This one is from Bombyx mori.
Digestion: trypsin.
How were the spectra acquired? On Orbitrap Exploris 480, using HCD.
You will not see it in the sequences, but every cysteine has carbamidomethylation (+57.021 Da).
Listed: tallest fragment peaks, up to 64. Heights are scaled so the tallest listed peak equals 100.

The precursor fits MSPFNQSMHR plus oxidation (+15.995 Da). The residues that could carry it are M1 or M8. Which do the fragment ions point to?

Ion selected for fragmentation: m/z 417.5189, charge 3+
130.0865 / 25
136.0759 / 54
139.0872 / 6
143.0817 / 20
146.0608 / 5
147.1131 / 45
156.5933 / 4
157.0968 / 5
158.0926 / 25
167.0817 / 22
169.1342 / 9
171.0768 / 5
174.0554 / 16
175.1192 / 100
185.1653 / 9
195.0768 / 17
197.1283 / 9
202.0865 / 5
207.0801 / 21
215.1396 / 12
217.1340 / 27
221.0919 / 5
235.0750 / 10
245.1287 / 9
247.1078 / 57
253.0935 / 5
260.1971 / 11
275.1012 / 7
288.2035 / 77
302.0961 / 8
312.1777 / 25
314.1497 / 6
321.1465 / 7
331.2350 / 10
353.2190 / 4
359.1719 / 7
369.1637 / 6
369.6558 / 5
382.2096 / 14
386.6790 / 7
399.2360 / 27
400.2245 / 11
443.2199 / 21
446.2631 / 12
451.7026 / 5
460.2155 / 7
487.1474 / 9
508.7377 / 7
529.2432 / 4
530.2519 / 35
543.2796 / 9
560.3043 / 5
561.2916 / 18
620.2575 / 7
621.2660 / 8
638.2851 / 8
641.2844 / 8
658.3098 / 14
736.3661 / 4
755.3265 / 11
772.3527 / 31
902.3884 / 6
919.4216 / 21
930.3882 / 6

Looking at y3 at 443.2199, y4 at 530.2519 and y6 at 772.3527, the match is with M1, not with M8. Site: M1. Peptide: M[Oxidation]SPFNQSMHR.

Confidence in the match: confident, 99%
Peak annotations: 156.5933 -> y2^2, 158.0926 -> y1-NH3, 171.0768 -> b2-CH4SO, 175.1192 -> y1, 207.0801 -> a2, 235.0750 -> b2, 312.1777 -> y2, 321.1465 -> y5-NH3^2, 359.1719 -> PFN internal, 386.6790 -> y6^2, 443.2199 -> y3, 451.7026 -> y7-NH3^2, 460.2155 -> y7^2, 508.7377 -> y8^2, 529.2432 -> b5-CH4SO, 530.2519 -> y4, 641.2844 -> y5-NH3, 658.3098 -> y5, 755.3265 -> y6-NH3, 772.3527 -> y6, 902.3884 -> y7-NH3, 919.4216 -> y7